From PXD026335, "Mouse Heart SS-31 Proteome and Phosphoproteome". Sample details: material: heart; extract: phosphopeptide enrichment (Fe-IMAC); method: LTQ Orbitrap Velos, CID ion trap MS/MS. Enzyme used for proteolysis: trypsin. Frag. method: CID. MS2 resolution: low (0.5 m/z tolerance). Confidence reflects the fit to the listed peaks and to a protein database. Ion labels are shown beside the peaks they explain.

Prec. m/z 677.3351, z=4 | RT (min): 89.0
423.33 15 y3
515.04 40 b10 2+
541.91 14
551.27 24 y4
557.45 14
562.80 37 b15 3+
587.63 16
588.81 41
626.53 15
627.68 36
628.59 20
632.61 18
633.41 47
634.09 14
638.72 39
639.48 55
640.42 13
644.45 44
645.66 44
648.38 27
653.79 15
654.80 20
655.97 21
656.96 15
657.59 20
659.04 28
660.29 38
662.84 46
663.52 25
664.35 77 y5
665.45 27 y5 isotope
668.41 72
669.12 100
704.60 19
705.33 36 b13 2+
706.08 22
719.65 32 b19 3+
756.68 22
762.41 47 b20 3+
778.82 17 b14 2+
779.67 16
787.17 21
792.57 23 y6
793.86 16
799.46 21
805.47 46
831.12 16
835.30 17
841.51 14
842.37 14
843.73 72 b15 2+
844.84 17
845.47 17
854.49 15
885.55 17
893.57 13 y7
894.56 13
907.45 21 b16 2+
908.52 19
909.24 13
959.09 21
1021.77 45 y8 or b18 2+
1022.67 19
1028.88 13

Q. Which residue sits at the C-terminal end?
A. Lysine [K].

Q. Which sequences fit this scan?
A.
#1 KRIEGGSSNVFSM[+15.9949]FEQTQIQEFK (prob. 99%)

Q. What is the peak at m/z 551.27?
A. For m/z 551.27, the assignment is y4: the last 4 residues (QEFK), charge 1+.

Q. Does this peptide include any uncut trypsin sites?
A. The peptide has 2, after K1 and R2.

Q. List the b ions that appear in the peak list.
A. b10, b13, b14, b15, b16, b19 and b20.